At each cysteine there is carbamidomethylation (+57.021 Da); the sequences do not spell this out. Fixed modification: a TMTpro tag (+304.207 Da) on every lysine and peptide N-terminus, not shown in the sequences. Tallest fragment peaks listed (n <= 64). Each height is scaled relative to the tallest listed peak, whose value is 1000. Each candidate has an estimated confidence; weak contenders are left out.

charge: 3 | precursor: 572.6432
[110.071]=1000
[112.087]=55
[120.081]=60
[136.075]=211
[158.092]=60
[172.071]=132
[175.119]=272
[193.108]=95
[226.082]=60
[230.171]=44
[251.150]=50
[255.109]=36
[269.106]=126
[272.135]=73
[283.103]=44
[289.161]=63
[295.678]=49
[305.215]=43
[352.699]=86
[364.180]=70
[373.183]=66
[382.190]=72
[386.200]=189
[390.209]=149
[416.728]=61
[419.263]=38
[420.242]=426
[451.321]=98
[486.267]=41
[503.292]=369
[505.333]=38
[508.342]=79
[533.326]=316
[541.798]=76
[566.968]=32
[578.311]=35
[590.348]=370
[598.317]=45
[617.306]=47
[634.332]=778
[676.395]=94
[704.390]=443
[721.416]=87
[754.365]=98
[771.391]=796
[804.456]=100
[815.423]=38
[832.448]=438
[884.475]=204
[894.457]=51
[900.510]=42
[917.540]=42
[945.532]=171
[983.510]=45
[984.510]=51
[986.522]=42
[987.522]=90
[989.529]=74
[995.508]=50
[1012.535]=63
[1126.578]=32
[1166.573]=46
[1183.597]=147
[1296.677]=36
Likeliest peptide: DIGNQLHMLTNR - near certain
Formula: C66[13C]7H123N21[15N]2O22S
Monoisotopic mass: 1714.9109 Da
Cleavages seen: 11 of 11
Protein match: Transformation/transcription domain-associated protein (TRRAP, Q9Y4A5)
Location: 2583-2594
Taxon: Homo sapiens
Order not shown by the fragments: none
Peak identities: {"110.071": "Imm-H", "112.087": "Imm-R-17", "158.092": "y1-17", "172.071": "GN internal", "175.119": "y1", "251.150": "LH internal", "269.106": "HM internal", "272.135": "y2-17", "289.161": "y2", "305.215": "whole tag", "373.183": "y3-17", "382.190": "LHM internal", "386.200": "y6(2+)", "390.209": "y3", "420.242": "b1", "486.267": "y4-17", "503.292": "y4", "505.333": "a2", "533.326": "b2", "541.798": "b7(2+)", "566.968": "prec-17(3+)", "590.348": "b3", "598.317": "b8-18(2+)", "617.306": "y5-17", "634.332": "y5", "676.395": "a4", "704.390": "b4", "754.365": "y6-17", "771.391": "y6", "804.456": "a5", "815.423": "b5-17", "832.448": "b5", "884.475": "y7", "917.540": "a6", "945.532": "b6", "995.508": "y8-17", "1012.535": "y8", "1126.578": "y9", "1166.573": "y10-17", "1183.597": "y10", "1296.677": "y11"}

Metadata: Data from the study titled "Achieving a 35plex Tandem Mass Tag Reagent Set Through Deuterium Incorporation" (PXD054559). This sample is of Homo sapiens origin. Experimental condition: material: cells. Digestion was done with trypsin. Tandem mass spectra were obtained by HCD.